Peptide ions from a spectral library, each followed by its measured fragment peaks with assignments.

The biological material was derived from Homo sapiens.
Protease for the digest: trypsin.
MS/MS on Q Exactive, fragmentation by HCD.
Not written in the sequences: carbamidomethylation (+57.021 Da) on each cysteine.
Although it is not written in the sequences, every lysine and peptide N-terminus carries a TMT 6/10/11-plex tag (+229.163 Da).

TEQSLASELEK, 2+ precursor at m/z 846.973
138.0547	9%
173.1494	12%
175.1190	5%
175.1560	4%
186.1530	3%
188.1596	8%
229.1665	3%
230.1701	100% whole tag
248.1802	19%
286.1025	2%
287.1916	3%
301.2433	3%
303.1297	2%
303.2229	16% a1
313.2430	3%
329.2387	5%
331.2183	20% b1
376.2755	63% y1
432.2645	5% a2
460.2615	27% b2
505.3182	19% y2
560.3231	10% a3
588.3193	33% b3
618.4021	20% y3
647.3549	3% a4
649.5621	3%
657.3349	3% b4-H2O
675.3510	34% b4
697.7142	3%
727.3264	3%
747.4450	12% y4
754.4387	4%
760.4377	11% a5
770.4233	10% b5-H2O
788.4352	29% b5
814.9379	17%
824.9520	3%
831.4753	5% a6
834.4778	27% y5
837.9703	19% precursor-H2O 2+
859.4705	23% b6
905.5112	24% y6
928.4807	3%
946.5019	11% b7
1017.7232	3%
1018.5999	14% y7
1047.5488	3% a8
1075.5468	22% b8
1079.5793	4%
1105.6284	18% y8
1137.4449	3%
1188.6294	13% b9
1216.6653	3% y9-NH3
1233.6881	10% y9
1317.6635	16% b10
1335.6847	4%
1362.7321	14% y10
1463.7775	12%
1517.8020	4%
1518.7975	5%
1520.8140	8%
1534.8193	17%
1535.8181	28%
1538.8213	39%
How sure: near certain

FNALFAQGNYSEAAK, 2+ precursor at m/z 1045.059
120.0807	3% F immonium
136.0756	4% Y immonium
138.0549	16%
168.0654	6%
173.1492	5%
176.1593	4%
186.0761	3%
186.0869	4% internal-NA
186.1525	4%
188.1595	9%
204.0865	6%
229.1666	4%
230.1700	100% whole tag
248.1802	5%
299.1708	4% internal-NAL
349.2431	16% a1
376.2751	48% y1
377.2382	28% b1
394.2644	4%
430.2770	5%
443.2824	3%
447.3125	40% y2
463.2853	12% a2
488.2885	3%
491.2813	57% b2
518.3495	30% y3
534.3232	33% a3
561.3160	4%
562.3182	80% b3
647.4032	26% a4
674.4009	4%
675.4020	77% b4
734.4241	22% y5
794.4741	13% a5
822.4705	48% b5
893.5068	29% b6
897.4874	12% y6
910.5331	7%
993.5728	3% a7
1011.5286	6% y7
1021.5624	17% b7
1036.5480	14% precursor-NH3 2+
1068.5519	28% y8
1078.5936	5% b8
1164.6367	4% a9
1178.6031	3% y9-H2O
1179.5850	8% y9-NH3
1192.6276	11% b9
1196.6095	12% y9
1232.6129	3%
1267.6450	20% y10
1355.6936	5% b10
1397.6864	4% y11-NH3
1414.7164	22% y11
1527.8064	6% y12
1571.7626	5% b12
1598.8257	5% y13
1642.8071	3% b13
1712.8745	3% y14
1713.8547	4% b14
1859.9435	4%
1914.9644	4%
1930.9703	5%
1931.9830	12%
How sure: near certain

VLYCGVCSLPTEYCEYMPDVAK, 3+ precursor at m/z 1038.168
133.0430	6% C(cam) immonium
136.0757	10% Y immonium
171.1128	4% internal-VA
181.0970	15% internal-PT-H2O
199.1078	5% internal-PT
213.0871	11% internal-PD
230.1701	24% whole tag
262.0855	3% internal-CE-CO
265.1182	2% internal-EY-CO
290.0804	11% internal-CE
293.1132	3% internal-EY
301.2436	6% a1
310.1396	15% internal-PTE-H2O
312.1560	4% internal-PDV
324.1011	4% internal-YC
328.1501	14% internal-PTE
329.2388	13% b1
337.7068	4%
362.1349	3%
364.0964	2%
366.2177	7%
376.2755	30% y1
379.7343	5% y5 2+
411.7229	3%
435.1329	6% internal-EYC-H2O
442.3225	16% b2
447.2597	3%
447.3129	31% y2
453.1437	16% internal-EYC
461.2566	9%
463.2186	5%
491.2131	8% internal-PTEY
546.3812	32% y3
577.3901	3% a3
605.3859	16% b3
612.3821	3%
651.2458	3% internal-PTEYC
661.4075	9% y4
674.4064	3%
737.4216	4% a4
757.4584	4%
758.4610	100% y5
765.4154	14% b4
780.2842	5% internal-PTEYCE
822.4375	31% b5
889.5016	18% y6
893.5101	10% a6
921.5060	24% b6
943.3475	3%
990.5328	3%
1052.5659	9% y7
1053.5490	7% a7
1059.5468	3%
1077.5608	5%
1081.5367	15% b7
1140.5718	6% a8
1150.5592	15% b8-H2O
1168.5688	27% b8
1181.6079	3% y8
1235.6833	4%
1253.6562	11% a9
1263.6432	17% b9-H2O
1281.6520	32% b9
1341.6370	4% y9
How sure: near certain